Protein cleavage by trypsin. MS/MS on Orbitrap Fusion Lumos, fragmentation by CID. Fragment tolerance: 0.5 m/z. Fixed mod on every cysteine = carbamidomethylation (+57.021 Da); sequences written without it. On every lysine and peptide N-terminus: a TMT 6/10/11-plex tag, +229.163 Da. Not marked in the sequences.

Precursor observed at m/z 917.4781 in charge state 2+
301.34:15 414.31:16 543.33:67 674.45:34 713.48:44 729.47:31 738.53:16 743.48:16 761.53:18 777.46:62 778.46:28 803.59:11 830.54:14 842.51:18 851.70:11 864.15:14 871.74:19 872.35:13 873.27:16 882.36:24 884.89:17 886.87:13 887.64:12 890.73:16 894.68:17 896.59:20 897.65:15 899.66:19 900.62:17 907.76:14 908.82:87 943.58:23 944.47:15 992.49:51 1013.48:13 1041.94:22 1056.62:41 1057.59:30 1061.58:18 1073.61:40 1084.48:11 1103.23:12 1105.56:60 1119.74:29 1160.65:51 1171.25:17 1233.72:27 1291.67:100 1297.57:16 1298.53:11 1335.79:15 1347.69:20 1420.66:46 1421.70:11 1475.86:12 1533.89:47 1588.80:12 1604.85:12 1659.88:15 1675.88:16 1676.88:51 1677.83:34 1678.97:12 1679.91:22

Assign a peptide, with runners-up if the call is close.
ALEMSCAIQNQLAR [99%]

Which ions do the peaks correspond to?
729.47	y6
842.51	y7
1073.61	y9
1160.65	y10
1291.67	y11
1420.66	y12
1533.89	y13
301.34	b1
414.31	b2
543.33	b3
674.45	b4
761.53	b5
992.49	b7
1105.56	b8
1233.72	b9
1347.69	b10
1475.86	b11
1588.80	b12
1659.88	b13
896.59	y8-NH3
1056.62	y9-NH3
743.48	b5-H2O
908.82	precursor-H2O 2+
897.65	y8-NH3 M+1
1057.59	y9-NH3 M+1
1421.70	y12 M+1

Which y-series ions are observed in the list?
y6, y7, y9, y10, y11, y12 and y13.

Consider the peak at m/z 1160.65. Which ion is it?
Assignment for m/z 1160.65: y10, i.e. the last 10 residues (SCAIQNQLAR), charge 1+.

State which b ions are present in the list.
b1, b2, b3, b4, b5, b7, b8, b9, b10, b11, b12 and b13.

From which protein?
Bargin (BARGIN, Q6ZT62), residues 105 to 118; the same sequence is also encoded elsewhere (other genes: 1).